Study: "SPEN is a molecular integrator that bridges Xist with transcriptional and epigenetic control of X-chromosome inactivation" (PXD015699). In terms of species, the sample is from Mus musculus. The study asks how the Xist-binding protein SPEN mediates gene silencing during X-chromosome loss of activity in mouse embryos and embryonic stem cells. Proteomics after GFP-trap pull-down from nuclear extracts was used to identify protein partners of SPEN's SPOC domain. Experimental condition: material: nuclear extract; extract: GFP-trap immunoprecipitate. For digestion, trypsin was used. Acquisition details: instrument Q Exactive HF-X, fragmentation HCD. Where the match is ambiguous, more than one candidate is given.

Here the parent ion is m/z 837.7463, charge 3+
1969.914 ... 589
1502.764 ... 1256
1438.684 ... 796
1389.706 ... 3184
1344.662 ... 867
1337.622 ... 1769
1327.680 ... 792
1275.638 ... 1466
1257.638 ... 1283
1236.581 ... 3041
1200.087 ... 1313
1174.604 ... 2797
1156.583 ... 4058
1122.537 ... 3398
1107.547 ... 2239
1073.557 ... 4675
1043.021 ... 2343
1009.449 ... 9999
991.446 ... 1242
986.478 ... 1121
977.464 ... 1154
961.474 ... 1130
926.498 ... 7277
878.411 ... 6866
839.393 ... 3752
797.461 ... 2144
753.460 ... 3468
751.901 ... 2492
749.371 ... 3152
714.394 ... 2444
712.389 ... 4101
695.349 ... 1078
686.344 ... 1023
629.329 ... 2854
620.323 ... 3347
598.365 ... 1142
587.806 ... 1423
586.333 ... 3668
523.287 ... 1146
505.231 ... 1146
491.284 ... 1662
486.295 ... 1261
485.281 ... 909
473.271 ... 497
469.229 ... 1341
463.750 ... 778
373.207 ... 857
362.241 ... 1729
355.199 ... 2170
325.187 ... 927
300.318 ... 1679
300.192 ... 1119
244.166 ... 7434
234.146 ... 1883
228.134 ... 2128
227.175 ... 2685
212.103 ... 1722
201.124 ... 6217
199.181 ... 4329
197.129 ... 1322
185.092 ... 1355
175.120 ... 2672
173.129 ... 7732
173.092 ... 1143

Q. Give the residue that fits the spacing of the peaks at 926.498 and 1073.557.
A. The residue mass of phenylalanine (F) is 147.068, which matches the gap of 147.059.

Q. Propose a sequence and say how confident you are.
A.
  LLEDRVAEFTTNLMEEEEKSK	0.99

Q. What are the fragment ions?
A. 234.146 (y2), 362.241 (y3), 491.284 (y4), 620.323 (y5), 749.371 (y6), 878.411 (y7), 1009.449 (y8), 505.231 (y8++), 1122.537 (y9), 1236.581 (y10), 1337.622 (y11), 1438.684 (y12), 227.175 (b2), 797.461 (b7), 926.498 (b8), 463.750 (b8++), 1073.557 (b9), 1174.604 (b10), 587.806 (b10++), 1275.638 (b11), 1389.706 (b12), 695.349 (b12++), 1502.764 (b13), 751.901 (b13++), 473.271 (y4-H2O), 991.446 (y8-H2O), 355.199 (b6-NH3++), 1156.583 (b10-H2O), 1257.638 (b11-H2O), 629.329 (b11-H2O++), 686.344 (b12-H2O++), 199.181 (a2), 228.134 (internal-NL)

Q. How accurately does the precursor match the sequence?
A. The error is -1.6 ppm, given a calculated m/z of 837.7476.

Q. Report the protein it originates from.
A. Myosin-9 (Myh9, Q8VDD5), residues 996 to 1016.

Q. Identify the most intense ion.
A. Identity of m/z 1009.449: y8 - the last 8 residues (MEEEEKSK), charge 1+.